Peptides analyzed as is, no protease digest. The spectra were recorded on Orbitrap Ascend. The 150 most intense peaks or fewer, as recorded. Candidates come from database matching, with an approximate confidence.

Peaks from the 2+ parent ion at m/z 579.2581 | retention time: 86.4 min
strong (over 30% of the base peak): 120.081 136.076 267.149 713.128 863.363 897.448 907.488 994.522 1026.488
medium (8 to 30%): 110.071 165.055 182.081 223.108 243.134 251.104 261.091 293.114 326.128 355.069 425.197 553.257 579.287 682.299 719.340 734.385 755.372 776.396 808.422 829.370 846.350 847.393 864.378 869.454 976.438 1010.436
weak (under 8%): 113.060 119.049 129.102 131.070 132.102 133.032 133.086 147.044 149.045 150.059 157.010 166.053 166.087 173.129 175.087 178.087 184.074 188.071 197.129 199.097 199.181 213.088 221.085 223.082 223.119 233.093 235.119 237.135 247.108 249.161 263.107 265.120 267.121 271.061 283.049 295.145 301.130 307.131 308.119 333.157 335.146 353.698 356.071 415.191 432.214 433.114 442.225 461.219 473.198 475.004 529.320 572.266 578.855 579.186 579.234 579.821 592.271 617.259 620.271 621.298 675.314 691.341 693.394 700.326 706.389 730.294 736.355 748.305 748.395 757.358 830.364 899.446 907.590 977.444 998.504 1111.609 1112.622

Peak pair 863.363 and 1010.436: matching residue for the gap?
The spacing comes out at 147.073. That corresponds to phenylalanine (F), residue mass 147.068.

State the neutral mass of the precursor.
1156.502 Da, which is the difference m/z − 1.00728 multiplied by 2.

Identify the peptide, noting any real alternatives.
FFGMHVQEY
How sure: 99%

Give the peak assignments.
182.081 y1, 675.314 y5, 863.363 y7, 1010.436 y8, 295.145 b2, 620.271 b5, 719.340 b6, 847.393 b7, 976.438 b8, 293.114 y2-H2O, 846.350 y7-NH3, 829.370 b7-H2O, 415.191 b7-H2O++, 267.149 a2, 592.271 a5, 691.341 a6, 326.128 internal-GMH, 425.197 internal-GMHV, 473.198 internal-FGMH, 110.071 Imm-H, 120.081 Imm-F, 136.076 Imm-Y, 977.444 b8 13C
Probable co-eluting peptide: YSVDRLYEL, 2+, precursor 579.30. Ions: 132.102 y1, 251.104 b2, 621.298 b5, 693.394 y5, 734.385 b6, 808.422 y6, 897.448 b7, 907.488 y7, 994.522 y8, 1026.488 b8